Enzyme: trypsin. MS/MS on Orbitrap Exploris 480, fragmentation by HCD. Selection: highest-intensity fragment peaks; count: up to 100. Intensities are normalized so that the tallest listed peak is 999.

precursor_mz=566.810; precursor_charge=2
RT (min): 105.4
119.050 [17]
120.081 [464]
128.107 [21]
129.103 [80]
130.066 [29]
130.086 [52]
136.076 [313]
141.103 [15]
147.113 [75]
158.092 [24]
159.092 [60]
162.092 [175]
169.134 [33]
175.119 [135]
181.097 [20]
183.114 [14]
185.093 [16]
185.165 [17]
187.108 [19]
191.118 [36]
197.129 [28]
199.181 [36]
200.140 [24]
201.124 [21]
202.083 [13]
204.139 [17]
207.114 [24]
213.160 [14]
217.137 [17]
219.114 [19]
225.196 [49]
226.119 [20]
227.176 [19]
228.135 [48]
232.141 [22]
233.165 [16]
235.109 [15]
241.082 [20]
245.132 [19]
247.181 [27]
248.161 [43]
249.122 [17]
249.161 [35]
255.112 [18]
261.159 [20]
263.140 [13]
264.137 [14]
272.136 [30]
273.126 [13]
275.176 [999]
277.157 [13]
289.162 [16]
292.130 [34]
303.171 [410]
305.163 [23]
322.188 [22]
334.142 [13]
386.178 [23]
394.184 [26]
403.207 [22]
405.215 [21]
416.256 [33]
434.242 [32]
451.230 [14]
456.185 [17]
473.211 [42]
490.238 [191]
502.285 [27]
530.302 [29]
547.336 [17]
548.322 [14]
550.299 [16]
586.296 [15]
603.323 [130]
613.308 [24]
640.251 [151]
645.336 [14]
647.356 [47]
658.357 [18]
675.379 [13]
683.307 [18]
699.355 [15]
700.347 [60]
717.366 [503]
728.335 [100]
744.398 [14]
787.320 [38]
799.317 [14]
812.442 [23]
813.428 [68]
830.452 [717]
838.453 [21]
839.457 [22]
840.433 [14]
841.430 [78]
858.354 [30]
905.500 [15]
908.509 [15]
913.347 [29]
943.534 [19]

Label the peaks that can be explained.
175.119 y1, 289.162 y2, 403.207 y3, 490.238 y4, 603.323 y5, 717.366 y6, 830.452 y7, 943.534 y8, 303.171 b2, 416.256 b3, 530.302 b4, 158.092 y1-NH3, 272.136 y2-NH3, 386.178 y3-NH3, 473.211 y4-NH3, 586.296 y5-NH3, 699.355 y6-H2O, 812.442 y7-H2O, 813.428 y7-NH3, 162.092 a1, 275.176 a2, 183.114 int(IS-H2O), 199.181 int(LI-CO), 200.140 int(IN-CO), 201.124 int(IS), 202.083 int(SN), 227.176 int(LI), 228.135 int(IN), 136.076 imm(Y)

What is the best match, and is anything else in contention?
[Delta:H(2)C(2)]-YLINISNNR
Confidence: 85%

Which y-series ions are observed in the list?
y1, y2, y3, y4, y5, y6, y7 and y8.

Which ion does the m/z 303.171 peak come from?
It is b2 at m/z 303.171: the first 2 residues (YL), charge 1+.

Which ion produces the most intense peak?
m/z 275.176 = a2; the first 2 residues (YL), charge 1+, minus CO.

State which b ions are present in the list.
b2, b3 and b4.